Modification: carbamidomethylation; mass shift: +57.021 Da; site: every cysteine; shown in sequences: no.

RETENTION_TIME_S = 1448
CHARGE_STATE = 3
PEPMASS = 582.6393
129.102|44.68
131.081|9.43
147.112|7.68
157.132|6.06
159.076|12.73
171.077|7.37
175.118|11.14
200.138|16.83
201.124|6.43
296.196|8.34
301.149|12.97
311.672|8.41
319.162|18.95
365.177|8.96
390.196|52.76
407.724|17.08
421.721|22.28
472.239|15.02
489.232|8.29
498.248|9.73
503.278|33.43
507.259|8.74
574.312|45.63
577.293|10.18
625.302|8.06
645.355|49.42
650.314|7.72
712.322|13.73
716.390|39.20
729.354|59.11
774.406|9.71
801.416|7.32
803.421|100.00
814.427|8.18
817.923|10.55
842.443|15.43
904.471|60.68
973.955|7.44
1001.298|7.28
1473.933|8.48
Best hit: AKEQASNITSAAAIAGDK (firm)
Matched intensity: 78% | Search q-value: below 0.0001 | Measured neutral mass: 1744.896 Da
Peak identities: 803.421 y9, 904.471 y10, 729.354 b7, 390.196 y4, 645.355 y7, 574.312 y6, 129.102 y1-H2O, 716.390 y8, 503.278 y5, 421.721 b8²⁺, 319.162 y3, 200.138 b2, 842.443 b8, 472.239 b9²⁺, 712.322 b7-NH3, 301.149 y3-H2O, 159.076 internal AS, 131.081 internal AS-CO, 365.177 b7²⁺, 147.112 y1

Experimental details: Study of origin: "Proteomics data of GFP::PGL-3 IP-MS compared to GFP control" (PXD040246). Source organism: Caenorhabditis elegans. Recorded for this sample: material: embryos; treatment: heat stress (26 °C); extract: GFP-Trap immunoprecipitation. The protein sample was treated with trypsin for digestion. Instrument used: Orbitrap Exploris 480. Fragmentation used: HCD.